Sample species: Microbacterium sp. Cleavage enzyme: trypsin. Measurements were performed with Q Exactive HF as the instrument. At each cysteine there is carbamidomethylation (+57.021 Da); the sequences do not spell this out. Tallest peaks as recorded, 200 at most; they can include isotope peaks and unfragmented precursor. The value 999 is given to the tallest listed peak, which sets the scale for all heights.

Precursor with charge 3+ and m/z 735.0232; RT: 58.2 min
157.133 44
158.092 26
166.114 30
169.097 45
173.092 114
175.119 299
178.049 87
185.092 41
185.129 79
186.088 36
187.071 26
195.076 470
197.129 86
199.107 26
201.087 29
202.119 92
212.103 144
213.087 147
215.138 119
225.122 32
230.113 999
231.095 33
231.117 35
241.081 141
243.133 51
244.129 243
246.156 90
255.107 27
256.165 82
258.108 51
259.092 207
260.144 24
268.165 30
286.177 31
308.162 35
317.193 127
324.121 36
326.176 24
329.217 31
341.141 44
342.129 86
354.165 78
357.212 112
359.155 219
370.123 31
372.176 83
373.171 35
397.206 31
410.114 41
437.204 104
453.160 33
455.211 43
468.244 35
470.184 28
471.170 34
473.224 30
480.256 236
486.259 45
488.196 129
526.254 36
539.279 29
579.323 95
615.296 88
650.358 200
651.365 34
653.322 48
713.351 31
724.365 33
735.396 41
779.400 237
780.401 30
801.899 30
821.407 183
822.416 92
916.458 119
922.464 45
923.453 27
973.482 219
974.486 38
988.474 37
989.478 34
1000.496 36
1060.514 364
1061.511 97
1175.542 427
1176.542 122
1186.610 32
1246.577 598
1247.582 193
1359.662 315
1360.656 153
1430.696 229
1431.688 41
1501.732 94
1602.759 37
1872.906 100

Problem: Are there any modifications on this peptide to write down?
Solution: The answer is no.

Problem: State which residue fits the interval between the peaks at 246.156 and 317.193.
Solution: The spacing of 71.037 matches alanine (A), whose residue mass is 71.037.

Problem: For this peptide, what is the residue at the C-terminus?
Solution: Arginine, symbol R.

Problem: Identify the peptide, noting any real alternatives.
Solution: TQEELTAALADSGHEAVYAAR, 99%

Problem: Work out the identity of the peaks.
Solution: b2 at 230.113 | y12 at 1246.577 | y11 at 1175.542 | y10 at 1060.514 | y13 at 1359.662 | y1 at 175.119 | int. TAA at 244.129 | y7 at 779.400 | y4 at 480.256 | y14 at 1430.696 | y9 at 973.482 | b3 at 359.155 | int. EE at 259.092 | y6 at 650.358 | y12 13C at 1247.582 | y13 13C at 1360.656 | b2-NH3 at 213.087 | b2-H2O at 212.103 | int. EE-H2O at 241.081 | b4 at 488.196 | y3 at 317.193 | y11 13C at 1176.542 | int. LT at 215.138 | y8 at 916.458 | int. TA at 173.092 | int. LTAA at 357.212 | y10 13C at 1061.511 | y5 at 579.323 | y15 at 1501.732 | a2 at 202.119 | y2 at 246.156 | int. LT-H2O at 197.129 | b3-NH3 at 342.129 | int. EEL at 372.176 | int. AAL at 256.165 | int. AL at 185.129 | int. EEL-H2O at 354.165 | int. QE at 258.108 | int. EL at 243.133 | int. AL-CO at 157.133 | b3-H2O at 341.141 | y14 13C at 1431.688 | y9 13C at 974.486 | b2 13C at 231.117 | b4-NH3 at 471.170 | y6 13C at 651.365 | int. EE-CO at 231.095 | int. EL-H2O at 225.122 | int. LTA at 286.177 | y7 13C at 780.401 | y16++ at 801.899 | int. LTA-H2O at 268.165 | int. EELT at 473.224 | int. EA at 201.087 | b4-H2O at 470.184 | int. AD at 187.071 | y1-NH3 at 158.092
Likely interfering peptide: MKELEELDYETPANSGFTK [z=3] - b2 at 260.144 | y5 at 539.279 | y6 at 653.322 | y7 at 724.365 | y8 at 821.407 | y9 at 922.464